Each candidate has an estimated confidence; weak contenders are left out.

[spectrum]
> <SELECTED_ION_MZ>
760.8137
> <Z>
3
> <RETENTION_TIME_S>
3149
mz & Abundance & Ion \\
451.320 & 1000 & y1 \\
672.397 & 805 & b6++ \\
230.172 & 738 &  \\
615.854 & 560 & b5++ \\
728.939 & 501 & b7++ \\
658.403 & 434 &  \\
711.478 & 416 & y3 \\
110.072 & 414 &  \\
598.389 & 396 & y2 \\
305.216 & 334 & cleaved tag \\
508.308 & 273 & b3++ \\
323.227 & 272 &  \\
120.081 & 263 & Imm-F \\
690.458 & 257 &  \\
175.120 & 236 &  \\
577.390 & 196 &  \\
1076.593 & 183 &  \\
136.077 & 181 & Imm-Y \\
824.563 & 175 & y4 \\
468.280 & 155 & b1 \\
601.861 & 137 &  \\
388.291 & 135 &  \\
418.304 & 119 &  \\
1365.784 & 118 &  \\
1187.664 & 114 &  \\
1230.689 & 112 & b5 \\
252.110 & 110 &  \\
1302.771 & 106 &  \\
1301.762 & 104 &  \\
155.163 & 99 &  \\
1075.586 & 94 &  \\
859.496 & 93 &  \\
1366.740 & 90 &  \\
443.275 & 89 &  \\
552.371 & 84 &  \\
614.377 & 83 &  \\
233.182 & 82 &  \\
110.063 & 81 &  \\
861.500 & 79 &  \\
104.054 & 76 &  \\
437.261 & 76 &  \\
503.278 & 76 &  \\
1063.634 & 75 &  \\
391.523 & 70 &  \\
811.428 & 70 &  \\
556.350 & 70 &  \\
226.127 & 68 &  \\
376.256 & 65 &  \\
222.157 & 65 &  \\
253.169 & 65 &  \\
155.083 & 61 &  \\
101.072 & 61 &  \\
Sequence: [TMTpro]-YK[TMTpro]DTNLLILFK[TMTpro] (confidence 99%)
Mods: a TMTpro tag on the N-terminus, a TMTpro tag on K2 and a TMTpro tag on K11 | Formula: C90[13C]21H181N17[15N]6O26 | Explained intensity: 49% | Bonds covered: 8 of 10 | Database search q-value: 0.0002

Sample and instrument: The sample originates from Mus musculus. The sample: material: medial prefrontal cortex. Cleavage enzyme: trypsin. Spectrometer: Orbitrap Fusion Lumos.